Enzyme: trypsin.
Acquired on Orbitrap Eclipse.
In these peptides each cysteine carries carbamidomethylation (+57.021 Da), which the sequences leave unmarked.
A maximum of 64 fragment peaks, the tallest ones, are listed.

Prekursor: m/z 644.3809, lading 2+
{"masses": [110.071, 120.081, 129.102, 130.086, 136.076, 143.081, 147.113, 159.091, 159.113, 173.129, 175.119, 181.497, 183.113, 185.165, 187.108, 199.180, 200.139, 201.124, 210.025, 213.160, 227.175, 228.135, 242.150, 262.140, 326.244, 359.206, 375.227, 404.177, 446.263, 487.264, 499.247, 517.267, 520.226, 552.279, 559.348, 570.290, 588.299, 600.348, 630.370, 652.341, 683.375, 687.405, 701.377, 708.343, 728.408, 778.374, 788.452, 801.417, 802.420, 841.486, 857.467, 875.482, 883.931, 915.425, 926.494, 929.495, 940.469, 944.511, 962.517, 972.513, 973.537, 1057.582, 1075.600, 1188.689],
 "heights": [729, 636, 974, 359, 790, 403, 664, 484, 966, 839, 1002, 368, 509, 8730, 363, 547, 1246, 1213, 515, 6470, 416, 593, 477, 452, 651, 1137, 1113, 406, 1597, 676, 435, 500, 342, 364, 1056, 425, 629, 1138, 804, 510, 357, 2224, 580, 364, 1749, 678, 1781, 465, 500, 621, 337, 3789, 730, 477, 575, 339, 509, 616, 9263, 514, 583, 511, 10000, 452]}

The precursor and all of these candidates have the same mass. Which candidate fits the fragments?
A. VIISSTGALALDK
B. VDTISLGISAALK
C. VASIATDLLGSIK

A (VIISSTGALALDK).

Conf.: 99%
Marked peaks:
ion	m/z
y1	147.113
y2	262.140
y3	375.227
y4	446.263
y5	559.348
y7	687.405
y8	788.452
y9	875.482
y10	962.517
y11	1075.600
y12	1188.689
b2	213.160
b3	326.244
y1-H2O	129.102
y1-NH3	130.086
y9-H2O	857.467
y10-H2O	944.511
y11-H2O	1057.582
a2	185.165
int IS-CO	173.129
int IS-H2O	183.113
int II-CO	199.180
int IS	201.124
int II	227.175
int GAL	242.150